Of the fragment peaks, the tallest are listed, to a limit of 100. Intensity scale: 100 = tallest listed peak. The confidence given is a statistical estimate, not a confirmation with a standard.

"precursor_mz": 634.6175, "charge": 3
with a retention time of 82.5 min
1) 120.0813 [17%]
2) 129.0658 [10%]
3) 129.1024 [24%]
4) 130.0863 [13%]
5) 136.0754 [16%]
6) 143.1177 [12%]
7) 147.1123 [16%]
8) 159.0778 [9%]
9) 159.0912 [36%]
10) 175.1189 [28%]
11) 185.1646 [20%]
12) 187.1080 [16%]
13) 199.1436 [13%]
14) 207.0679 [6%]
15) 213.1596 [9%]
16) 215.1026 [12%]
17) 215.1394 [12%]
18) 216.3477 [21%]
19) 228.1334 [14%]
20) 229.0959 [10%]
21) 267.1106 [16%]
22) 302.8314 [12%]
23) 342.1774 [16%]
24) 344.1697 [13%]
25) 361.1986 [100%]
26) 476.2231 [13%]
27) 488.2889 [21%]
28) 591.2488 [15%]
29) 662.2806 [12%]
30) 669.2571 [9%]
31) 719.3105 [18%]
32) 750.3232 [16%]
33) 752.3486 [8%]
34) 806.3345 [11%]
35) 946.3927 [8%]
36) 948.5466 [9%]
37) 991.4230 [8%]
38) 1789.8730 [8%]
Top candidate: VDWEHTVAGTSGADDWR
Probability: 99%
Modified residues: none
Monoisotopic mass: 1900.8340 Da
Error: -1.8 ppm
Intensity explained: 55%
Bonds covered: 8 of 16
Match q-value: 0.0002
Source protein: Hcp family type VI secretion system effector (PMI2990, B4F001)
Organism: Proteus mirabilis
Annotation:
int AG: 129.0658
int GT: 159.0778
Imm-W: 159.0912
y1: 175.1189
a2: 187.1080
b2: 215.1026
int VAG: 228.1334
int EH: 267.1106
y2-NH3: 344.1697
y2: 361.1986
y3: 476.2231
y4: 591.2488
y5: 662.2806
y6: 719.3105
b6-H2O: 750.3232
y7: 806.3345
y9-H2O: 946.3927

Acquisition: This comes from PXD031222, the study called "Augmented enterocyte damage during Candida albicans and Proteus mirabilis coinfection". Species listed for the study: Candida albicans and Proteus mirabilis HI4320. Conditions of this sample: strain: HI4320; medium: KBM cell culture medium; treatment: none (unconditioned medium); time: 5 h. Digestion protease: trypsin. MS/MS acquired on Q Exactive HF.